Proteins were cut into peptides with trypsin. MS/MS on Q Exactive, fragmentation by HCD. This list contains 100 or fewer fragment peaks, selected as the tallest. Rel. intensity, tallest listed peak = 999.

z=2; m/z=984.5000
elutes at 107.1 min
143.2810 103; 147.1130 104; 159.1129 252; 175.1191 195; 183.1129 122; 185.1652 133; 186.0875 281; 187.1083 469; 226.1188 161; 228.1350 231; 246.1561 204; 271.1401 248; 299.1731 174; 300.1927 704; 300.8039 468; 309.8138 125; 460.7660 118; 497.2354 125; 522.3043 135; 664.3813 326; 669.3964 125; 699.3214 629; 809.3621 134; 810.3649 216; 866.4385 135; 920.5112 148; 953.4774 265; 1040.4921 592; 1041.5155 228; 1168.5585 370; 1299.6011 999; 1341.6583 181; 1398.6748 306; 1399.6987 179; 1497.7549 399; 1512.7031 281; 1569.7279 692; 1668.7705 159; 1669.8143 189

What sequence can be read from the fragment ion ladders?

Taking the precursor at m/z 984.5000 with its charge of 2+, we get a neutral mass of 1966.985 Da.

y series read C-terminus first; origin at water plus a proton (19.018):
y1 175.1191: +156.1013 = R
y2 246.1561: +71.0370 = A
y4 522.3043: +276.1482 = a gap consistent with L/I + Y
y6 664.3813: +142.0770 = a mass that would fit A + A
y8 866.4385: +202.0572 = a gap consistent with D + S
y9 953.4774: +87.0389 = S
y10 1040.4921: +87.0147 = S
y11 1168.5585: +128.0664 = Q
y12 1299.6011: +131.0426 = M
y13 1398.6748: +99.0737 = V
y14 1512.7031: +114.0283 = N
y15 1569.7279: +57.0248 = G
Final y -> MH+: 398.26 = unidentified residues

Starting from a proton (1.007), the b series reads from the N-terminus:
b2 187.1083: +186.1010 = a gap consistent with S + V
b3 300.1927: +113.0844 = L/I
b 669.3964: +369.2037 = unidentified residues

Given the precursor mass, the b ion at 300.1927 and the y ion at 1569.7279 break bonds that are 99.08 apart: V

Putting the steps together: [gap 186.1010]LVGNVMQSS[gap 202.0572][gap 142.0770][gap 276.1482]AR. This is not a full sequence. I and L are not distinguished.

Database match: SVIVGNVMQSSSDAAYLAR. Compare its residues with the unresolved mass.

The gap of 186.1010 is SV, calculated 186.100.
The gap of 202.0572 is SD, calculated 202.059.
The gap of 142.0770 is AA, calculated 142.074.
The gap of 276.1482 is YL, calculated 276.147.
Total: 1966.978 Da calculated, 1966.985 Da from the precursor.

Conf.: 0.99
Peak identities: 175.1191: y1+, 246.1561: y2+, 522.3043: y4+, 664.3813: y6+, 866.4385: y8+, 953.4774: y9+, 1040.4921: y10+, 1168.5585: y11+, 1299.6011: y12+, 1398.6748: y13+, 1512.7031: y14+, 1569.7279: y15+, 187.1083: b2+, 300.1927: b3+, 669.3964: b7+, 159.1129: a2+, 271.1401: VGN internal